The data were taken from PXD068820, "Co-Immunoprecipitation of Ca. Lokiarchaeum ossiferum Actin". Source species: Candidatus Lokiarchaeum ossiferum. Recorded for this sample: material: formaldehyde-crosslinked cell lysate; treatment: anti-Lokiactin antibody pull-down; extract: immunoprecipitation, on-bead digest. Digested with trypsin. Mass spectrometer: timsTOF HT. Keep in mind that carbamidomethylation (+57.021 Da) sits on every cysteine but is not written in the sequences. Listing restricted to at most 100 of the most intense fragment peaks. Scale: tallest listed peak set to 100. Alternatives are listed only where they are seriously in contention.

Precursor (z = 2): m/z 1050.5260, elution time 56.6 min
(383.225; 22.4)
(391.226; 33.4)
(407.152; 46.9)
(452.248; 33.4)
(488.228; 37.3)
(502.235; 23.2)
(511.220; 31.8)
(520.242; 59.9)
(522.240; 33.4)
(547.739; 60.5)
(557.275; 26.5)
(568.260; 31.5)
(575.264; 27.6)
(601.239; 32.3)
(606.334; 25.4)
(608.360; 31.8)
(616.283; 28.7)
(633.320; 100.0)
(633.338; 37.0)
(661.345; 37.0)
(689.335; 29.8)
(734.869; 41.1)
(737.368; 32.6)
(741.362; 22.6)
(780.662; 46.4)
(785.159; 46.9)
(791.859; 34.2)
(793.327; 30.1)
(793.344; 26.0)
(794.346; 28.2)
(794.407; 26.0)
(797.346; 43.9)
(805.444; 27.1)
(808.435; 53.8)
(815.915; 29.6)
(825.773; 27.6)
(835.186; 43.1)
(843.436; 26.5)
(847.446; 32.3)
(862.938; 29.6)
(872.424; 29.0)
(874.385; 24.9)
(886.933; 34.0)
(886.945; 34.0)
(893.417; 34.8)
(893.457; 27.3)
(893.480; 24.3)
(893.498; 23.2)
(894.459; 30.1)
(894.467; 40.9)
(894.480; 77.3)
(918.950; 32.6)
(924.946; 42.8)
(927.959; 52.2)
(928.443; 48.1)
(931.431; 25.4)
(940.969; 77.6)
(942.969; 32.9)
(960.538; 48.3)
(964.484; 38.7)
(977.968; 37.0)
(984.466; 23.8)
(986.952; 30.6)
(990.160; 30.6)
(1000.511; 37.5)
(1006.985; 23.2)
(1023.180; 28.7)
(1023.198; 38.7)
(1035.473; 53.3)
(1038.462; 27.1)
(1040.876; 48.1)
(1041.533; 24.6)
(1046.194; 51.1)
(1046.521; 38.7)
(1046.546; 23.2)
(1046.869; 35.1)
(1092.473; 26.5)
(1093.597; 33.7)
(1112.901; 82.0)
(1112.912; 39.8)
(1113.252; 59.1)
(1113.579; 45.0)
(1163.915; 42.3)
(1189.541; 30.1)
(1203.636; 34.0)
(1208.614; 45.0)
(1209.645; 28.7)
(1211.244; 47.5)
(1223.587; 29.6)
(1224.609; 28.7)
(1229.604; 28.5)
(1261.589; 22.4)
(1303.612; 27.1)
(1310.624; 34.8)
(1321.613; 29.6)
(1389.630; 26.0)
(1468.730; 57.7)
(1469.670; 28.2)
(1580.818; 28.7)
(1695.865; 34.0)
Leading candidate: DYGALLCVDTVSGM(+15.99)AGTLIK
Conf.: probable, 90%
Molecular formula: C90H150N22O31S2; Calculated mass: 2099.0279 Da; Error: +4.6 ppm; Matched intensity: 13%; Source protein: 2-aminoethylphosphonate--pyruvate transaminase (NEF87_002045, A0ABY6HQH5); Observed mass: 2099.037 Da; Order not fixed by the main ion series: D1-A4, T10-V11, S12-K20
Identified fragments: {"407.15": "b4", "502.24": "b5-H2O", "520.24": "b5", "633.32": "b6", "793.34": "b7", "847.45": "y16^2", "893.48": "y9", "1041.53": "precursor-H2O^2", "1093.60": "y11", "1189.54": "b11-H2O", "1208.61": "y12", "1580.82": "y15"}